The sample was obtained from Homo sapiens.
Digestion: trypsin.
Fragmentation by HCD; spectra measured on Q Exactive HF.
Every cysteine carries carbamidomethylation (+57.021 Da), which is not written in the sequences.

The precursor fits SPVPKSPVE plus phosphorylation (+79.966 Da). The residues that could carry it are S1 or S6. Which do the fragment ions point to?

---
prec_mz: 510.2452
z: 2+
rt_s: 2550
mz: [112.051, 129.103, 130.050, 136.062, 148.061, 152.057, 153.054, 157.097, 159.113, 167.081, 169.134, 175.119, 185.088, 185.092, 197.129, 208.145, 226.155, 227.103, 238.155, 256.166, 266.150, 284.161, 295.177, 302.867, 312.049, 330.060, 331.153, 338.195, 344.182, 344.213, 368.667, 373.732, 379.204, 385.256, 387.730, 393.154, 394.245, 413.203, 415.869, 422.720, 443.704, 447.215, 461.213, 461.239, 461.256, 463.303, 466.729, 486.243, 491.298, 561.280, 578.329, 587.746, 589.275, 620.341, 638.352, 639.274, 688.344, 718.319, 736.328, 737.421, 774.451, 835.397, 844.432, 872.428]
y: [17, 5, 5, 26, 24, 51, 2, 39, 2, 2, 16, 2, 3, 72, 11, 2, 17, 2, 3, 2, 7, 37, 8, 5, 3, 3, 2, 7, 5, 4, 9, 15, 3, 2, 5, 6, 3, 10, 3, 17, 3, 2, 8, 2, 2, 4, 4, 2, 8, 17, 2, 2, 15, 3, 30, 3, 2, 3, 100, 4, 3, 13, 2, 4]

The site is S6, and the peptide is written SPVPKS[Phospho]PVE. The ions b2 at 185.092, b3 at 284.161 and y6 at 736.328 fit S6 and not S1.

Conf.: 0.99
Peak labels: 148.061 = y1; 344.182 = y3; 639.274 = y5; 736.328 = y6; 368.667 = y6(2+); 835.397 = y7; 466.729 = y8(2+); 185.092 = b2; 284.161 = b3; 872.428 = b8; 130.050 = y1-H2O; 413.203 = y4-H3PO4; 638.352 = y6-H3PO4; 718.319 = y6-H2O; 737.421 = y7-H3PO4; 167.081 = b2-H2O; 266.150 = b3-H2O; 491.298 = b5-H2O; 578.329 = b6-H3PO4; 338.195 = b7-H3PO4(2+); 774.451 = b8-H3PO4; 387.730 = b8-H3PO4(2+); 157.097 = a2; 256.166 = a3; 844.432 = a8; 461.256 = precursor-H3PO4(2+); 169.134 = int. PV-CO; 197.129 = int. PV; 226.155 = int. PK; 393.154 = int. PKS[Phospho]; 589.275 = int. PVPKS[Phospho]